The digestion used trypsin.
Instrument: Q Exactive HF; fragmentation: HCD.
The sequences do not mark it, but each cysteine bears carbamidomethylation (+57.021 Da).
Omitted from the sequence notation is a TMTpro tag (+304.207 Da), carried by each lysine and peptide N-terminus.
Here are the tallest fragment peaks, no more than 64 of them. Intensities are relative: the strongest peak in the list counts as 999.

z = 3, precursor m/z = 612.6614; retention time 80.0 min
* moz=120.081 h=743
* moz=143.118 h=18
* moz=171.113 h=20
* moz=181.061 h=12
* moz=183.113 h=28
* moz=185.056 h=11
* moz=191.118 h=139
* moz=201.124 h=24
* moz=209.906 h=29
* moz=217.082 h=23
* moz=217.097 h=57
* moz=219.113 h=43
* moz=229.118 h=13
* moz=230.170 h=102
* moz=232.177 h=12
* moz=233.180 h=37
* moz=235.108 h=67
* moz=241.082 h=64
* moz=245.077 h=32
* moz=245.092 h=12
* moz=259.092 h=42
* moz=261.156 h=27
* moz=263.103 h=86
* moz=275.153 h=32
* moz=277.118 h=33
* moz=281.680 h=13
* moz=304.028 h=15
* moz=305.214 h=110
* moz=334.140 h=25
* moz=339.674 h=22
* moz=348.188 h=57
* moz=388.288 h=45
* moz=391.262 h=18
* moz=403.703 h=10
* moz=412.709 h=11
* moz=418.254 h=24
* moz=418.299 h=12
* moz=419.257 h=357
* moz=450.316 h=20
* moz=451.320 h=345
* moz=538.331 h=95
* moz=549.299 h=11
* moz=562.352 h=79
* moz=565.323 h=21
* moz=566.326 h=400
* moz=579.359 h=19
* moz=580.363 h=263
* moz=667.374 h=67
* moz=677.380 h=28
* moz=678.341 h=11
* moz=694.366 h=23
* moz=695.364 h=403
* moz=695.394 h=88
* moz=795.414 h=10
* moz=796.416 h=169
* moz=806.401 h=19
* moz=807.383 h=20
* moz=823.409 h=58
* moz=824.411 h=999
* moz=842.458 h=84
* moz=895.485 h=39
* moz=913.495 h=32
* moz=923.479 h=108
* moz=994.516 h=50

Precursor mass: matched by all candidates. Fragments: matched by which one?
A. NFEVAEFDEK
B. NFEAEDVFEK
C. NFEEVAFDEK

C.

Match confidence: almost certain, 99%
Peak annotations: {"120.081": "F immonium", "143.118": "int. VA-CO", "171.113": "int. VA", "191.118": "int. AF-CO", "201.124": "int. EV-CO", "217.082": "int. DE-CO", "219.113": "int. AF", "229.118": "int. EV", "235.108": "int. FD-CO", "241.082": "int. EE-H2O", "245.077": "int. DE", "259.092": "int. EE", "263.103": "int. FD", "277.118": "int. FE", "281.680": "y2-H2O++", "305.214": "tag ion", "334.140": "int. AFD", "391.262": "a1", "419.257": "b1", "451.320": "y1", "538.331": "a2", "549.299": "b2-NH3", "562.352": "y2-H2O", "566.326": "b2", "580.363": "y2", "667.374": "a3", "677.380": "y3-H2O", "678.341": "b3-NH3", "695.364": "b3", "695.394": "y3", "796.416": "a4", "806.401": "b4-H2O", "807.383": "b4-NH3", "824.411": "b4", "842.458": "y4", "895.485": "y5-H2O", "913.495": "y5", "923.479": "b5", "994.516": "b6"}